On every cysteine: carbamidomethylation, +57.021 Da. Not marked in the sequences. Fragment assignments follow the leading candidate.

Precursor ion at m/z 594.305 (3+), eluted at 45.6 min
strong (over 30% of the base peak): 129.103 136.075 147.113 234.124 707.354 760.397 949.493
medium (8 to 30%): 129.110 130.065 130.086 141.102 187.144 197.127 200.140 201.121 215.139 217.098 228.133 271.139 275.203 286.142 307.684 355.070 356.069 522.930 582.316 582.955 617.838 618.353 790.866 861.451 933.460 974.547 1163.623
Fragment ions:
| m/z | ion |
|---|---|
| 129.103 | y(1)-18 |
| 130.086 | y(1)-17 |
| 147.113 | y(1) |
| 187.144 | TI-28 internal |
| 197.127 | TI-18 internal |
| 215.139 | TI internal |
| 234.124 | a(2) |
| 275.203 | y(2) |
| 286.142 | GDL internal |
| 582.316 | y(9)^2+ |
| 617.838 | y(10)^2+ |
| 707.354 | y(6) |
| 760.397 | y(13)^2+ |
| 949.493 | y(7) |
| 1163.623 | y(9) |
Candidate peptides:
1. NFGDLATIK[GG]SESEKK	0.99
Modified residues: a diglycine remnant of ubiquitin on K9
Theoretical neutral mass: 1779.9003 Da
Share of listed intensity explained: 60%
Cleavages seen: 7 of 14
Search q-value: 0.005
Protein: Macrophage mannose receptor 1 (Mrc1, Q61830)
Protein positions: 831-845
Neutral mass: 1779.893 Da

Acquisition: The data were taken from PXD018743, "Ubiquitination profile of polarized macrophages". Sample from Mus musculus. Conditions of this sample: material: macrophages; treatment: vehicle (PBS); extract: K-ε-GG ubiquitin remnant peptide enrichment. Proteins were subjected to digestion with trypsin. Fragmentation: HCD; instrument: Q Exactive.